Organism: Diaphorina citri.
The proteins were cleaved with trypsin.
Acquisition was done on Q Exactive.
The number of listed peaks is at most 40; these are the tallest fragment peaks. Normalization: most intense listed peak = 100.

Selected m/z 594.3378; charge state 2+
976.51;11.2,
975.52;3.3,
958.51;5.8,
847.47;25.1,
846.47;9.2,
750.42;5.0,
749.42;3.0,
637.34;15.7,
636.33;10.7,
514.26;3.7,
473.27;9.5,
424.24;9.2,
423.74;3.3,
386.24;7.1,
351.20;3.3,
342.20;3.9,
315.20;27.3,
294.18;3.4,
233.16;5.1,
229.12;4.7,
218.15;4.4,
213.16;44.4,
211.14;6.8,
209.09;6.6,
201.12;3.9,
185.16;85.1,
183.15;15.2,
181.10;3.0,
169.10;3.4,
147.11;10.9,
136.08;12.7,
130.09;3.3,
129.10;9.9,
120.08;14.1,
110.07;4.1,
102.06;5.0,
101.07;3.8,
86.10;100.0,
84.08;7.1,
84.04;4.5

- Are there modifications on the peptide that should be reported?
  No.

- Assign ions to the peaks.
  147.11 y1 +K | 218.15 y2 +A | 315.20 y3 +P | 386.24 y4 +A | 473.27 y5 +S | 636.33 y6 +Y | 749.42 y7 +I | 846.47 y8 +P | 423.74 y8^2 | 975.52 y9 +E | 213.16 b2 +IV | 342.20 b3 +E | 129.10 y1-H2O | 130.09 y1-NH3 | 201.12 y2-NH3 | 185.16 a2 | 169.10 int. AP | 183.15 int. PI-CO | 211.14 int. PI | 229.12 int. VE | 84.04 imm E-H2O | 84.08 imm K-NH3 | 86.10 imm L/I | 102.06 imm E | 136.08 imm Y

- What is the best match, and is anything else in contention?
  IVEPIYSAPAK
Assignment confidence: confident

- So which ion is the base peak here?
  The ion at m/z 86.10 is imm L/I, corresponding to the immonium ion of leucine or isoleucine.

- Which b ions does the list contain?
  b2 and b3.